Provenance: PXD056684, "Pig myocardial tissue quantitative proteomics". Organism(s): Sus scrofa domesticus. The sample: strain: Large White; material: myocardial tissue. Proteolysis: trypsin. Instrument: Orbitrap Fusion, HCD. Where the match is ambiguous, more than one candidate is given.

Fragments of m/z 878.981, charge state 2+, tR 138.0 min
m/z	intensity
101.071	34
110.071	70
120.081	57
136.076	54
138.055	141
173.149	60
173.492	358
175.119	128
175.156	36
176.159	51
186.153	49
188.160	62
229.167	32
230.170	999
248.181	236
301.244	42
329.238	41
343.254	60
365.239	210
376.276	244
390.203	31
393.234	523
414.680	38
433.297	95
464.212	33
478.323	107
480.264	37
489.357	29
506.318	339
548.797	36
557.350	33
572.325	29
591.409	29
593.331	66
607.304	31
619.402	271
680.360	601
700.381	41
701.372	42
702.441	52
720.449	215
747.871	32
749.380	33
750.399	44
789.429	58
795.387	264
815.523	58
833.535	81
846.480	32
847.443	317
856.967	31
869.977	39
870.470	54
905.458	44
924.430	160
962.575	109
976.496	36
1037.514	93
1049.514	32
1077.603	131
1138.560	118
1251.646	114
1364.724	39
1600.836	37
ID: [+229.1629]-YILTLEN[+0.9840]SC[+57.0215]GK[+229.1629], probability 99%
Elemental formula: C72[13C]8H131N15[15N]2O24S | Bonds covered: 10 of 10
Labelled peaks: y(1)+ (376.28) | y(2)+ (433.30) | y(3)+ (593.33) | y(4)+ (680.36) | y(5)+ (795.39) | y(6)+ (924.43) | y(7)+ (1037.51) | y(8)+ (1138.56) | y(9)+ (1251.65) | y(10)+ (1364.72) | b(1)+ (393.23) | b(2)+ (506.32) | b(3)+ (619.40) | b(4)+ (720.45) | b(5)+ (833.54) | b(6)+ (962.58) | b(7)+ (1077.60) | b(4)-H2O+ (702.44) | b(5)-H2O+ (815.52) | a(1)+ (365.24) | a(2)+ (478.32) | a(3)+ (591.41) | parent-H2O++ (869.98) | parent-NH3++ (870.47) | immonium Y (136.08) | tag ion (230.17)